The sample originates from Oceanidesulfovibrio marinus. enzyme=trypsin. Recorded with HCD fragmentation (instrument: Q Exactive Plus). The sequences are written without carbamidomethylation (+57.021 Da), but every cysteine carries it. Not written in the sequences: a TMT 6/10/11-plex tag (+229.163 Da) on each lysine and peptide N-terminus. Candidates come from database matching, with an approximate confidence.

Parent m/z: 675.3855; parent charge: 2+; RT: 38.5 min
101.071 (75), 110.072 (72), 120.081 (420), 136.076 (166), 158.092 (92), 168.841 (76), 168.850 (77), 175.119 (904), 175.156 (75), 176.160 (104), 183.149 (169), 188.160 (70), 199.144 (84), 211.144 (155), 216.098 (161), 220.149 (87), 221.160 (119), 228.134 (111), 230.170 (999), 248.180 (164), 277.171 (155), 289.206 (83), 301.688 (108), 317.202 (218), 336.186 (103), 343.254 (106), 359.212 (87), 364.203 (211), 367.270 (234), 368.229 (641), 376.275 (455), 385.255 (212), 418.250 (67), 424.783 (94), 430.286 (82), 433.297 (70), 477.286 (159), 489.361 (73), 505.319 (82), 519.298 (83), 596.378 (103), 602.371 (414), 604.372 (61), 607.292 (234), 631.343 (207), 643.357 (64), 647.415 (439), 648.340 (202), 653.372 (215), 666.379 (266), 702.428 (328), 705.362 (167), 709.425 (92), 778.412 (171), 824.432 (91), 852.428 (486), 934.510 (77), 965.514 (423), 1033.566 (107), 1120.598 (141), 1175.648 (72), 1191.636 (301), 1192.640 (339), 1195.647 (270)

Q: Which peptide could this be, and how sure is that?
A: STTEGFLPLR
ID confidence: confident, 99%
Alternatives: none

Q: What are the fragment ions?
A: F immonium 120.08, y1-NH3 158.09, y1 175.12, cleaved tag 230.17, a1 289.21, b1 317.20, y3-NH3 368.23, y3 385.26, b2 418.25, b3 519.30, b4 648.34, parent-H2O^2 666.38, y6 702.43, b5 705.36, a6 824.43, b6 852.43, b7 965.51, y9 1033.57, b9 1175.65

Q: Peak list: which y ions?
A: y1, y3, y6 and y9.

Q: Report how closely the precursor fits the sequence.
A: We calculate m/z 675.3850, so the error is +0.8 ppm.

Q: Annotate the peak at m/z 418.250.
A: Ion b2 is the peak at m/z 418.250: the first 2 residues (ST), charge 1+.

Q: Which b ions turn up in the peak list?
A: b1, b2, b3, b4, b5, b6, b7 and b9.